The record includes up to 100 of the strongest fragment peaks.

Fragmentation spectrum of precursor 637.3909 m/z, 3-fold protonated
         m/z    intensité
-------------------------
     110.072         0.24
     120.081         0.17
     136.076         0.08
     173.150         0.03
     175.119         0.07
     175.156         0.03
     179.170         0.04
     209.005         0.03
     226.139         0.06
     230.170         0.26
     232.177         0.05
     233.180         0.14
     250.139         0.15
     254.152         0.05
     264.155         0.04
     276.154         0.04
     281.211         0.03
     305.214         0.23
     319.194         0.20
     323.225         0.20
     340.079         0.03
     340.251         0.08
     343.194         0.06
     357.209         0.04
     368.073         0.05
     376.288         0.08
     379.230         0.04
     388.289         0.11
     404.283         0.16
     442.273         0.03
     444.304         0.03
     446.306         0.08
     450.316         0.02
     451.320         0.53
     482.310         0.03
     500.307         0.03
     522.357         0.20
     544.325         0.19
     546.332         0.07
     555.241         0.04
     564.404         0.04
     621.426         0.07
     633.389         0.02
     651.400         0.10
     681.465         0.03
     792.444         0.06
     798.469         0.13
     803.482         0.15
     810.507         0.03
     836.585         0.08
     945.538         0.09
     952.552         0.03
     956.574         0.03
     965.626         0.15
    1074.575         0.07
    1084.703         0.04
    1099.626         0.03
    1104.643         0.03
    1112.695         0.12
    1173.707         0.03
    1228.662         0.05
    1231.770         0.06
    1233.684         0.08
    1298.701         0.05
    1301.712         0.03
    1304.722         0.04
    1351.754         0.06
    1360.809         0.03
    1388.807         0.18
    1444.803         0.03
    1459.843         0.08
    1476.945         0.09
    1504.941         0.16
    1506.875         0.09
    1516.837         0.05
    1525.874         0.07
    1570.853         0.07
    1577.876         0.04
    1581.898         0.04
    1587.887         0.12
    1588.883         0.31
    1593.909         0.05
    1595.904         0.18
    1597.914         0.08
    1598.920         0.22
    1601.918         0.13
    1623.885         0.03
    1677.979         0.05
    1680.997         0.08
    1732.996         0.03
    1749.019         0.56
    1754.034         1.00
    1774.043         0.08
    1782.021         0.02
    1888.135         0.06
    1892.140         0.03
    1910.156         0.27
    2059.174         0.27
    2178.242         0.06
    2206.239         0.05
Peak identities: y1 +K[+304.2071] 451.320, y2 +A 522.357, y3 +E 651.400, y4 +F 798.469, y5 +F 945.538, y6 +E 1074.575, y7 +K[+304.2071] 1506.875, b1 +[+304.2071]-V 404.283, b2 +K[+304.2071] 836.585, b3 +E 965.626, b4 +F 1112.695, b6 +FE 1388.807, b7 +A 1459.843, y3-H2O 633.389, a1 376.288, a4 1084.703, a6 1360.809, parent 1910.156, Imm-F 120.081, tag ion 305.214
Putative peptide: [+304.2071]-VK[+304.2071]EFFEAK[+304.2071] (prob. 99%)
Mods: a TMTpro tag on the N-terminus, a TMTpro tag on K2 and a TMTpro tag on K8
Molecular formula: C72[13C]21H147N13[15N]6O22
Monoisotopic mass: 1909.1495 Da
Precursor mass error: +0.7 ppm
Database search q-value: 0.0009
Protein: Xin actin-binding repeat-containing protein 1-like (LOC103065898, A0A9F5MTW9)
Organism: Python bivittatus
Stretches of unproven order: none

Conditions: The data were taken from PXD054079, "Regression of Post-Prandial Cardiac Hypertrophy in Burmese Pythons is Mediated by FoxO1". The sample was taken from Python bivittatus. The study asks how post-prandial cardiac hypertrophy in Burmese pythons regresses during fasting after a meal. Python ventricular tissue from several feeding timepoints (2 pythons per timepoint, 2 preparations per ventricle) was profiled by TMT-based proteomics alongside transcriptomics, and FoxO1 function was tested in cultured cardiomyocytes treated with post-fed python plasma. Sample conditions: material: heart ventricle tissue; mixed: pooled feeding timepoints (TMT multiplex). The digest was prepared with trypsin. Recorded on Q Exactive HF-X. Where isotope peaks gave a fragment's charge, it was converted to its singly charged m/z.